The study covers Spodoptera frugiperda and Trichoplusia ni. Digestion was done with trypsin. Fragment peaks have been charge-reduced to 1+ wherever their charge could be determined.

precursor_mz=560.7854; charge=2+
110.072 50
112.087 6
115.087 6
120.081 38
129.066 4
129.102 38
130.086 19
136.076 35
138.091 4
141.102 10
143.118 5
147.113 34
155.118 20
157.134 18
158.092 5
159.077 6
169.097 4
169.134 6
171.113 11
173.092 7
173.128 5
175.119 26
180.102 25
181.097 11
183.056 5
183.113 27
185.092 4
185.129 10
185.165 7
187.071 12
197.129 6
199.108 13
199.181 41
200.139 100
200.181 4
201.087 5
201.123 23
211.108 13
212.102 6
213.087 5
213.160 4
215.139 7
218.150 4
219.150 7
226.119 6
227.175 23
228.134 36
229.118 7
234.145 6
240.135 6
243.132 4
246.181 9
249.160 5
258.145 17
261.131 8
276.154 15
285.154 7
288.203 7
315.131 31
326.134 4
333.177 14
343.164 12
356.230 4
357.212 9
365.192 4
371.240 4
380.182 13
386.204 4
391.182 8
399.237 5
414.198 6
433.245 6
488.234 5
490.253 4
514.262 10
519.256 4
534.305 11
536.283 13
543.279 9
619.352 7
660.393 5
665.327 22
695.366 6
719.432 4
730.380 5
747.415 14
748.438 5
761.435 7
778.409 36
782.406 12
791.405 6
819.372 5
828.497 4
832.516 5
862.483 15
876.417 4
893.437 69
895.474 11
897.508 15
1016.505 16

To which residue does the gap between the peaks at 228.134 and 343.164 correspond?
The interval measures 115.030 and matches aspartate (D), residue mass 115.027.

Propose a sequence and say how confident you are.
#1 NLDIERPTY | 99%

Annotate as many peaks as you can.
200.139 → a2
893.437 → y7
778.409 → y6
228.134 → b2
136.076 → immonium Y
665.327 → y5
380.182 → y3
211.108 → b2-NH3
536.283 → y4
343.164 → b3
514.262 → DIER internal
112.087 → immonium R-NH3
399.237 → IER internal
326.134 → b3-NH3
519.256 → y4-NH3
876.417 → y7-NH3

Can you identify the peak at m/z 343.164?
The peak at m/z 343.164 is assigned to b3, which represents the first 3 residues (NLD), charge 1+.

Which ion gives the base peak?
The m/z 200.139 peak is a2, meaning the first 2 residues (NL), charge 1+, minus CO.